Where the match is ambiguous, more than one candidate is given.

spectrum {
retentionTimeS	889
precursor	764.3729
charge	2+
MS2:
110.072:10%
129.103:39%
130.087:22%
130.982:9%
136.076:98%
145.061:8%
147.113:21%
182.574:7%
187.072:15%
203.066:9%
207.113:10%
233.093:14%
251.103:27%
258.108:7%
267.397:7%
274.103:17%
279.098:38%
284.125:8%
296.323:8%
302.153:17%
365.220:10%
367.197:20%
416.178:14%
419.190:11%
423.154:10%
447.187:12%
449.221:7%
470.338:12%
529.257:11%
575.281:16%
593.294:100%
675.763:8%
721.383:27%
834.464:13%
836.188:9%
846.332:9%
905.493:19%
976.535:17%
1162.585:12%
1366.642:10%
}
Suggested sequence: YDSGEAAIKPEGYK
Match confidence: 99%
Also possible: none
Mods: none; Molecular formula: C68H102N16O24; Mass error: +3.9 ppm; Bonds covered: 9 of 13; Observed mass: 1526.731 Da; Stretches of unproven order: Y1-D2, S3-G4, P10-E11, G12-Y13
Fragment matches:
593.294 y5
136.076 immonium Y
129.103 y1-H2O
279.098 b2
721.383 y6
251.103 a2
130.087 y1-NH3
147.113 y1
367.197 y3
905.493 y8
274.103 internal SGE
976.535 y9
575.281 y5-H2O
187.072 internal GE
834.464 y7
447.187 internal PEGY
423.154 b4
203.066 internal DS
284.125 internal PEG
145.061 internal SG
258.108 internal GEA

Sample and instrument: Biological source: Nitrospira moscoviensis. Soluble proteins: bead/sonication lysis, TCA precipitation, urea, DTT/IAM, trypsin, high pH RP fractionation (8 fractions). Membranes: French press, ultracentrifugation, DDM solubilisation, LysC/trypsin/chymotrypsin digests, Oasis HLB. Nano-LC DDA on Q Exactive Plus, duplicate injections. Proteolysis: trypsin.